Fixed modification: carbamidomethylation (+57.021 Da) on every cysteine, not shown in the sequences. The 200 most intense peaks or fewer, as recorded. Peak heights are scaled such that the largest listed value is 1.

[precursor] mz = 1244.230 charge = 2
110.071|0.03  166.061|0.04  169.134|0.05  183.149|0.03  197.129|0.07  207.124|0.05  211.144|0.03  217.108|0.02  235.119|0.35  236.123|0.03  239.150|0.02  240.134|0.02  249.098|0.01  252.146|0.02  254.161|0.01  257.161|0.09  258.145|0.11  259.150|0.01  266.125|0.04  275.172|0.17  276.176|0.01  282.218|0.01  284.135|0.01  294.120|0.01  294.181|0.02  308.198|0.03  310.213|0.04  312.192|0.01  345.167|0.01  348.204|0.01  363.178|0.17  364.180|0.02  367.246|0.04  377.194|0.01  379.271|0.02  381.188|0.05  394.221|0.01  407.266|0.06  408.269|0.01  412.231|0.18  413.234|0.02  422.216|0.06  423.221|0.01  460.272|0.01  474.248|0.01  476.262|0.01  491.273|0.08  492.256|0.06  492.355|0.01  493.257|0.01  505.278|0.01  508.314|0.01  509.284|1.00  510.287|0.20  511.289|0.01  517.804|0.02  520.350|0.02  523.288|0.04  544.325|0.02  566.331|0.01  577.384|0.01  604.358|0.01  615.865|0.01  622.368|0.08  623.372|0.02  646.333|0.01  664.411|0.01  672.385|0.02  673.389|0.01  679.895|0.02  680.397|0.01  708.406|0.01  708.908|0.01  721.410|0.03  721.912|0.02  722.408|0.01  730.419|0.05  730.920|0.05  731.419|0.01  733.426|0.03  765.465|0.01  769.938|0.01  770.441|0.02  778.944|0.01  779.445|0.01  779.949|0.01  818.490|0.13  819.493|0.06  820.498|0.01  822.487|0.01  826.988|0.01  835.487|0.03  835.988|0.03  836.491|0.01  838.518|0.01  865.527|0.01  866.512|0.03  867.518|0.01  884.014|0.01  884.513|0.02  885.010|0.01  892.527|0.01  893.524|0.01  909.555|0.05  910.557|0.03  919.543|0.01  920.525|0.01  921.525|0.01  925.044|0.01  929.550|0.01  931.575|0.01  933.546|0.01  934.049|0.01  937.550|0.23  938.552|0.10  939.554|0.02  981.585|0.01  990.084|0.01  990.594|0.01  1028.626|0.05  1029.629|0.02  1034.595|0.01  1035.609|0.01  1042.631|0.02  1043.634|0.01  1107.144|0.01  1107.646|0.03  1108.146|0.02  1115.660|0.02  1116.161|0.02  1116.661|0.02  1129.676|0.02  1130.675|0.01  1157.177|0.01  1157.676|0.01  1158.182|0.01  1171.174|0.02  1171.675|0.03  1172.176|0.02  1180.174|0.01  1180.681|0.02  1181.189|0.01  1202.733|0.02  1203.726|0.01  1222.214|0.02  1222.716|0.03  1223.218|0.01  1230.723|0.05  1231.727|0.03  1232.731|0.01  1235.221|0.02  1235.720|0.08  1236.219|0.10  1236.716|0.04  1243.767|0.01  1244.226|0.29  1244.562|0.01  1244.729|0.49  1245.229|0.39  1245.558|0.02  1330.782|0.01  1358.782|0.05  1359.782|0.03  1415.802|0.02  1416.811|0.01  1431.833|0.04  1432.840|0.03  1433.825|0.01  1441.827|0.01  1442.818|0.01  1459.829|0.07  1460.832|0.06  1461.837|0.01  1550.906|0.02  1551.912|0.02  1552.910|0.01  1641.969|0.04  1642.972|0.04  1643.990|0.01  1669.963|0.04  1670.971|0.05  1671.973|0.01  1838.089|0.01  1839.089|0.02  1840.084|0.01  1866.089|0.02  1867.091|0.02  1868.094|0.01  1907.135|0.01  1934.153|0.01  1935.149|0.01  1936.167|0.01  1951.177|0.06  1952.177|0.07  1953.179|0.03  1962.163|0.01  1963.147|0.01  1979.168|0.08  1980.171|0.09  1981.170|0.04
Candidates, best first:
1. RPIPISTTAPPVQTPLPVIPHQK [0.99]
Modified residues: none
Elemental formula: C115H191N31O30
Matched intensity: 90%
Neutral mass: 2486.445 Da
Order taken from the database: R1-P2, P4-I5
Ions assigned: 110.071 immonium H, 169.134 int(PV-CO), 183.149 int(PI-CO), 197.129 int(PV), 207.124 int(PH-CO), 211.144 int(PI), 235.119 int(PH), 236.123 int(PH) isotope, 254.161 b2, 257.161 y2-H2O, 258.145 y2-NH3, 259.150 y2-NH3 isotope, 266.125 int(HQ), 275.172 y2, 276.176 y2 isotope, 294.181 int(PPV), 308.198 int(PIP), 310.213 int(LPV), 312.192 int(TPL), 348.204 int(IPH), 363.178 int(PHQ), 364.180 int(PHQ) isotope, 367.246 b3, 394.221 y3-H2O, 407.266 int(PLPV), 408.269 int(PLPV) isotope, 412.231 y3, 413.234 y3 isotope, 476.262 int(IPHQ), 491.273 y4-H2O, 492.256 y4-NH3, 493.257 y4-NH3 isotope, 508.314 int(PIPIS), 509.284 y4, 510.287 y4 isotope, 511.289 y4 2nd isotope, 520.350 int(PLPVI), 523.288 int(PPVQT), 544.325 int(PVIPH), 566.331 b11++, 577.384 b5, 615.865 b12++, 622.368 y5, 623.372 y5 isotope, 664.411 b6, 672.385 int(PVIPHQ), 673.389 int(PVIPHQ) isotope, 679.895 b13++, 680.397 b13++ isotope, 721.410 b14-H2O++, 721.912 b14-H2O++ isotope, 722.408 b14-H2O++ 2nd isotope, 730.419 b14++, 730.920 b14++ isotope, 731.419 b14++ 2nd isotope, 765.465 b7, 769.938 b15-H2O++, 770.441 b15-H2O++ isotope, 778.944 b15++, 779.445 b15++ isotope, 779.949 b15++ 2nd isotope, 818.490 y7, 819.493 y7 isotope, 820.498 y7 2nd isotope, 835.487 b16++, 835.988 b16++ isotope, 836.491 b16++ 2nd isotope, 838.518 a8, 866.512 b8, 867.518 b8 isotope, 884.014 b17++, 884.513 b17++ isotope, 885.010 b17++ 2nd isotope, 909.555 a9, 910.557 a9 isotope, 919.543 b9-H2O, 920.525 b9-NH3, 921.525 b9-NH3 isotope, 931.575 y8, 933.546 b18++, 934.049 b18++ isotope, 937.550 b9, 938.552 b9 isotope, 939.554 b9 2nd isotope, 981.585 b19-NH3++, 990.084 b19++, 990.594 b19++ isotope, 1028.626 y9, 1029.629 y9 isotope, 1034.595 b10, 1107.144 b21++, 1107.646 b21++ isotope, 1108.146 b21++ 2nd isotope, 1129.676 y10, 1130.675 y10 isotope, 1157.177 y22-H2O++, 1157.676 y22-H2O++ isotope, 1158.182 y22-H2O++ 2nd isotope, 1171.174 b22++, 1171.675 b22++ isotope, 1172.176 b22++ 2nd isotope, 1202.733 a12, 1230.723 b12, 1231.727 b12 isotope, 1232.731 b12 2nd isotope, 1235.221 precursor-H2O++, 1235.720 precursor-NH3++, 1236.219 precursor-NH3++ isotope, 1236.716 precursor-NH3++ 2nd isotope, 1244.226 precursor++, 1244.729 precursor++ isotope, 1245.229 precursor++ 2nd isotope, 1330.782 a13, 1358.782 b13, 1359.782 b13 isotope, 1431.833 a14, 1432.840 a14 isotope, 1441.827 b14-H2O, 1442.818 b14-H2O isotope, 1459.829 b14, 1460.832 b14 isotope, 1461.837 b14 2nd isotope, 1550.906 y14, 1551.912 y14 isotope, 1552.910 y14 2nd isotope, 1641.969 a16, 1642.972 a16 isotope, 1669.963 b16, 1670.971 b16 isotope, 1671.973 b16 2nd isotope, 1838.089 a18, 1839.089 a18 isotope, 1840.084 a18 2nd isotope, 1866.089 b18, 1867.091 b18 isotope, 1868.094 b18 2nd isotope, 1951.177 a19, 1952.177 a19 isotope, 1953.179 a19 2nd isotope, 1979.168 b19, 1980.171 b19 isotope, 1981.170 b19 2nd isotope

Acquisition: Organism(s): Homo sapiens. The digestion used trypsin. The method of fragmentation was HCD.